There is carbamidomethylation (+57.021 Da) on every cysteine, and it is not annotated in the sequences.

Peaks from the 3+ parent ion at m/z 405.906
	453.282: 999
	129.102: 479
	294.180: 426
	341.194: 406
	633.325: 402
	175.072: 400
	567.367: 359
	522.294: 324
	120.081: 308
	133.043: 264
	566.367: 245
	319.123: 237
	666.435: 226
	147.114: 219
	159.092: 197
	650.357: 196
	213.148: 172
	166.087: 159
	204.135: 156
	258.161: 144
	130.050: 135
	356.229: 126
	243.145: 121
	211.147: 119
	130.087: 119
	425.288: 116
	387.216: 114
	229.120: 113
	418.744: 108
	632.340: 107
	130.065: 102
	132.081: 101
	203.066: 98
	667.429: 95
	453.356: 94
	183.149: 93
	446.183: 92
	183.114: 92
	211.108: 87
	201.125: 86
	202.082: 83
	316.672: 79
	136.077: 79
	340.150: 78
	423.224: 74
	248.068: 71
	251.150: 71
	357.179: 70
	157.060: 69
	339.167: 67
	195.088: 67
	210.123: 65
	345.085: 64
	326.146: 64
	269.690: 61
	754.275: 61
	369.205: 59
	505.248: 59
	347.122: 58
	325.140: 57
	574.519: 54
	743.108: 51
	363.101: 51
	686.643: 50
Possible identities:
1. GGKPIIQVEFK, almost certain, 99%
Modifications: none
Elemental formula: C57H94N14O15
Calculated mass: 1214.7023 Da
Explained intensity: 44%
Cleavages seen: 7 of 10
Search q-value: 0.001
Protein: Endoplasmic reticulum chaperone BIP (AO090012000995, Q2UBH7)
Protein positions: 96-106
Protein's organism: Aspergillus oryzae
Neutral mass: 1214.696 Da
Residues whose order the peaks leave open: G1-K3, P4-I5
Annotated peaks: 147.114 is y1 +K | 294.180 is y2 +F | 423.224 is y3 +E | 522.294 is y4 +V | 650.357 is y5 +Q | 243.145 is b3 +GGK | 453.282 is b5 +PI | 566.367 is b6 +I | 129.102 is y1-H2O | 130.087 is y1-NH3 | 632.340 is y5-H2O | 633.325 is y5-NH3 | 316.672 is y5-H2O²⁺ | 425.288 is a5 | 339.167 is internal QVE-H2O | 357.179 is internal QVE | 120.081 is F immonium

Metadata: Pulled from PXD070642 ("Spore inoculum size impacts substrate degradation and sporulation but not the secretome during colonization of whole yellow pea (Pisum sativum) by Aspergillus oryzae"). The study's record names Lathyrus oleraceus and Aspergillus oryzae RIB40. Sample details: material: aqueous extract of colonized pea; time: 7 days; medium: whole yellow pea (solid-state fermentation). Enzyme used for proteolysis: trypsin. For these measurements the instrument was Orbitrap Exploris 480.